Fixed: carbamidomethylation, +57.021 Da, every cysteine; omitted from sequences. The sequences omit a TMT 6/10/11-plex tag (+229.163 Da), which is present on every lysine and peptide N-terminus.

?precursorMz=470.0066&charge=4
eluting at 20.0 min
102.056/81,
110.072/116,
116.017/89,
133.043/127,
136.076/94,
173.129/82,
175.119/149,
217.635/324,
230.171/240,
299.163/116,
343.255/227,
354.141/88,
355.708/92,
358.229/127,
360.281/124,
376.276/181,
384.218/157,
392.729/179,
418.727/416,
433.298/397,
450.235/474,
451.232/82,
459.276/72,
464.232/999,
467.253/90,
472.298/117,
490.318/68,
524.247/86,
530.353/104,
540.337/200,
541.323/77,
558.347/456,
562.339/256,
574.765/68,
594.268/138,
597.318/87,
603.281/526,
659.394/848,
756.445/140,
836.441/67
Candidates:
  THEIGCPPPPEGK [99%]
Mods: only the fixed ones; Calculated monoisotopic mass: 1875.9919 Da; Share of listed intensity explained: 46%; Bonds covered: 9 of 12; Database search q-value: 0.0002; Observed mass: 1875.997 Da
Peak labels:
mz,ion
464.23,b6++
659.39,y4
433.30,y2
562.34,y3
230.17,cleaved tag
376.28,y1
384.22,b5++
756.45,y5
133.04,C(cam) immonium
110.07,H immonium
299.16,b3++
355.71,b4++
597.32,b3
102.06,E immonium

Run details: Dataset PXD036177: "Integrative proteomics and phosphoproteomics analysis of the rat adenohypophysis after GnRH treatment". Species sampled: Rattus norvegicus. Conditions of this sample: material: adenohypophysis; multiplexed conditions: negative control and GnRH (gonadorelin) treated. The digesting enzyme was trypsin. The instrument was Q Exactive HF, and the fragmentation method was HCD.